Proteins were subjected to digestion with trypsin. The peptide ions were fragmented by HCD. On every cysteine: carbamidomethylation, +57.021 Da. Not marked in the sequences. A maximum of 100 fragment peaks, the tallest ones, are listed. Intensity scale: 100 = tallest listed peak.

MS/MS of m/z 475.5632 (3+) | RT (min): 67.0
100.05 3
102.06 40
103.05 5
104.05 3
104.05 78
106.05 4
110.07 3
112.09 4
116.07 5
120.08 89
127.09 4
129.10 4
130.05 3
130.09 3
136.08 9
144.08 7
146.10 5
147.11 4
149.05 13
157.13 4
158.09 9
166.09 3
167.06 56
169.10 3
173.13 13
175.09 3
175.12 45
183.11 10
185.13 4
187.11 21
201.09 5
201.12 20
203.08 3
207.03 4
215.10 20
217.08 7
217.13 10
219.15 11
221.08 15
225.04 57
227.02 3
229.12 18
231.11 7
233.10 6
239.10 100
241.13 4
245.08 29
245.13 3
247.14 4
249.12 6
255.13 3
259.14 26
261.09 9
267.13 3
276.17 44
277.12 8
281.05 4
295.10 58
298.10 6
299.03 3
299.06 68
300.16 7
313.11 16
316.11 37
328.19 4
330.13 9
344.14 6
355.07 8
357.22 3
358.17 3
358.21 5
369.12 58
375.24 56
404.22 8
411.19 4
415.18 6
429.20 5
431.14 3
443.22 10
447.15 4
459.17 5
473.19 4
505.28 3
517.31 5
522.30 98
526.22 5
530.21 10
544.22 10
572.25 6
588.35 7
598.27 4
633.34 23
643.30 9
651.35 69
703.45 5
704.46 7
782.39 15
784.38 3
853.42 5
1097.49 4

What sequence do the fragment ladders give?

Since the precursor at m/z 475.5632 has charge 3+, its neutral mass is 1423.668 Da.

y ions read from the C-terminal end; the starting point is water plus a proton (19.018):
y1 175.12: +156.10 = R
y2 276.17: +101.05 = T
y3 375.24: +99.07 = V
y4 522.30: +147.06 = F
y5 651.35: +129.05 = E
y6 782.39: +131.04 = M
y7 853.42: +71.03 = A
y9 1097.49: +244.07 = a gap that fits D + E, or M(+15.99) + P (order open)
From the final y ion to the full peptide (MH+): 327.19 = residues not identified by this step

For the b series, read from the N-terminus and start from a proton (1.007):
b2 229.12: +228.11 = a gap that fits D + L/I, or E + V, or M + P (order open)
b3 328.19: +99.07 = V
b4 443.22: +115.03 = D
b5 572.25: +129.03 = E
b6 643.30: +71.05 = A

So far the sequence reads <gap 228.11>VDEAMEFVTR, with masses in place of the unread parts.

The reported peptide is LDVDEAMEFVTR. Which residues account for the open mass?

The gap of 228.11 is LD, calculated 228.111.
Calculated mass 1423.665 Da; observed 1423.668 Da.

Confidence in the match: very strong
Matched peaks:
- 102.06: imm. E
- 104.05: imm. M
- 112.09: imm. R-NH3
- 120.08: imm. F
- 158.09: y1-NH3
- 175.09: internal AM-CO
- 175.12: y1
- 187.11: internal DV-CO
- 201.09: internal EA
- 201.12: a2
- 203.08: internal AM
- 215.10: internal DV
- 217.08: internal DE-CO
- 219.15: internal FV-CO
- 229.12: b2
- 233.10: internal ME-CO
- 245.08: internal DE
- 247.14: internal FV
- 249.12: internal EF-CO
- 259.14: y2-NH3
- 261.09: internal ME
- 276.17: y2
- 277.12: internal EF
- 298.10: internal DEA-H2O
- 316.11: internal DEA
- 328.19: b3
- 330.13: internal DVD
- 344.14: internal VDE
- 357.22: y3-H2O
- 358.21: y3-NH3
- 375.24: y3
- 415.18: internal VDEA
- 443.22: b4
- 447.15: internal DEAM
- 459.17: internal DVDE
- 505.28: y4-NH3
- 522.30: y4
- 572.25: b5
- 633.34: y5-H2O
- 643.30: b6
- 651.35: y5
- 782.39: y6
- 853.42: y7
- 1097.49: y9